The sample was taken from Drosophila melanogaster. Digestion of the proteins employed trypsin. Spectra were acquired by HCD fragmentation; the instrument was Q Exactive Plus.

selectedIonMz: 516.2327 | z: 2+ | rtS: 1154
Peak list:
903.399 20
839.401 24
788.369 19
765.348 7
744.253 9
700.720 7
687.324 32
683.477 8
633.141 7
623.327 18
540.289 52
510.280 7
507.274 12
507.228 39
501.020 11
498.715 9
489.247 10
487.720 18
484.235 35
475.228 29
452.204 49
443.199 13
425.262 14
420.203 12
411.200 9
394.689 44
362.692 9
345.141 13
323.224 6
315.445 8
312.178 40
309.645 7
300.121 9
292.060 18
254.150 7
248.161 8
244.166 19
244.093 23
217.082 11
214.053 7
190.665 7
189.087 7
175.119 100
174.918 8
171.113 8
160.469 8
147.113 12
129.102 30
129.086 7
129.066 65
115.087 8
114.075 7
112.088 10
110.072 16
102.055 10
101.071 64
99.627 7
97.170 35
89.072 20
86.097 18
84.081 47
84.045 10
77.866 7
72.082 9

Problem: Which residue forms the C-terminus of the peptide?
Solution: That is arginine (R).

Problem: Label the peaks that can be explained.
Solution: immonium L/I 86.097; a2 101.071; immonium H 110.072; immonium R-17 112.088; b2 129.066; y1 175.119; internal DT-28 189.087; internal DT 217.082; b3 244.093; y2 312.178; b4 345.141; y6-64(2+) 362.692; y6(2+) 394.689; y7-64(2+) 420.203; y3 425.262; y7-18(2+) 443.199; y7(2+) 452.204; precursor-64(2+) 484.235; y8(2+) 487.720; precursor-18(2+) 507.228; y4 540.289; y5-64 623.327; y5 687.324; y6 788.369; y7-64 839.401; y7 903.399

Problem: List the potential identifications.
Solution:
1) GADTM[+15.9949]DIHR | high, 99%

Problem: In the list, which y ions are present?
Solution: y1, y2, y3, y4, y5, y6, y7 and y8.